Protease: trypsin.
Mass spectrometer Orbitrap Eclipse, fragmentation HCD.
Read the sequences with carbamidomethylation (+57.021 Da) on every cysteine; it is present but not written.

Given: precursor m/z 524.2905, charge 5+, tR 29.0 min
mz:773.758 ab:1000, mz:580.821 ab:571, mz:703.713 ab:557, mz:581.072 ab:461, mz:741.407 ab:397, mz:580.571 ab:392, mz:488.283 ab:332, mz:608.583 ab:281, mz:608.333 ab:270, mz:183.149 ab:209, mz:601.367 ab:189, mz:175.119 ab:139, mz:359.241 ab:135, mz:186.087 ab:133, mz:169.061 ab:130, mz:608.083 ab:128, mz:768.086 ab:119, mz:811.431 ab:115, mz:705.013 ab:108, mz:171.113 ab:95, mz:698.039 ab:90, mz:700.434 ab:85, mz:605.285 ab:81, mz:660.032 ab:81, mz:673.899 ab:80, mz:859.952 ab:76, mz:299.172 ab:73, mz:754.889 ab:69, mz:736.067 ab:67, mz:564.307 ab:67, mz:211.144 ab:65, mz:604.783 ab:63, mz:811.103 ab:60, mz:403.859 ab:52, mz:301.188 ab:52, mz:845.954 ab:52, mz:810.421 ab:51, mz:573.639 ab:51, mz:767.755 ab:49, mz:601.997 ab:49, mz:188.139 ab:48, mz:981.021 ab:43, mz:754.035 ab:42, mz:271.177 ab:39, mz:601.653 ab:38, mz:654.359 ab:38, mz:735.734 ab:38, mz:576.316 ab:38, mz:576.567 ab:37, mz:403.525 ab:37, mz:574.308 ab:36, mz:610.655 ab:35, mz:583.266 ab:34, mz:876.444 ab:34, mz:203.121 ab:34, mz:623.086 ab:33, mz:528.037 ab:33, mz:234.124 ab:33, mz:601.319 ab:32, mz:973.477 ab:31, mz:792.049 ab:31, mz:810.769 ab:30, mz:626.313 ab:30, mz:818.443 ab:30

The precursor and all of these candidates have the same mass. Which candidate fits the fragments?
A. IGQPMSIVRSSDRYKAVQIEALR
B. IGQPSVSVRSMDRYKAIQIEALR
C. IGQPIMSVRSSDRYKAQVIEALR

C, which is IGQPIMSVRSSDRYKAQVIEALR.

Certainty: confident
Ions assigned:
171.113 b(2)
175.119 y(1)
183.149 int(PI-CO)
186.087 int(GQ)
211.144 int(PI)
271.177 a(3)
299.172 b(3)
301.188 y(5)++
359.241 y(3)
488.283 y(4)
573.639 b(15)+++
601.367 y(5)
660.032 y(17)+++
673.899 y(11)++
700.434 y(6)
703.713 y(18)+++
741.407 y(19)+++
773.758 y(20)+++
818.443 y(14)++
859.952 b(15)++